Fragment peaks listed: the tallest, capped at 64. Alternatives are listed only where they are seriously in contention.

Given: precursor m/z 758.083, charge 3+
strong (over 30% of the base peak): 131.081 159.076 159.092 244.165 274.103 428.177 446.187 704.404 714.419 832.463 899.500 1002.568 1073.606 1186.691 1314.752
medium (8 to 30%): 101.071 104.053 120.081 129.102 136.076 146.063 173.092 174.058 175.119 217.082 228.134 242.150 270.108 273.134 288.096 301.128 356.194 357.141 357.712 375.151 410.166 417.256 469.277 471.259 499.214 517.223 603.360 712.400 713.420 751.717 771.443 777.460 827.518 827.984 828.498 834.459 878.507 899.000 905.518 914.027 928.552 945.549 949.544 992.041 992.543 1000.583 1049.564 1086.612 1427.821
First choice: SADTAATLNLQIAGLQ[Deamidated]TSVKRL
Confidence: 90%
Calculated monoisotopic mass: 2271.2434 Da | Matched intensity: 55% | Bond coverage: 14 of 21 | Protein: Centrosomal protein of 72 kDa (CEP72, Q9P209) | Organism: Homo sapiens | Measured neutral mass: 2271.227 Da
Peak identities: 1073.606 is y10 | 714.419 is y13++ | 1002.568 is y9 | 159.076 is b2 | 131.081 is a2 | 832.463 is y7 | 274.103 is b3 | 1186.691 is y11 | 446.187 is b5 | 428.177 is b5-H2O | 1314.752 is y12 | 914.027 is y17++ | 375.151 is b4 | 878.507 is y16++ | 357.141 is b4-H2O | 949.544 is y18++ | 945.549 is y8 | 771.443 is y14++ | 928.552 is y8-NH3 | 827.984 is y15++ | 499.214 is b6-H2O | 517.223 is b6 | 905.518 is y17-NH3++ | 1427.821 is y13

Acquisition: The origin of the sample is Homo sapiens. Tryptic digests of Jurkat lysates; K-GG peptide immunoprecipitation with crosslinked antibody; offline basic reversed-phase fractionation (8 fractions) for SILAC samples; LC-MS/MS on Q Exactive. Experimental condition: strain: Jurkat; extract: K-GG peptide immunoprecipitation; method: SILAC triple labelling (light/medium/heavy), basic reversed-phase fractionation; fraction: basic reversed-phase fraction 7. Precursor fragmentation: HCD.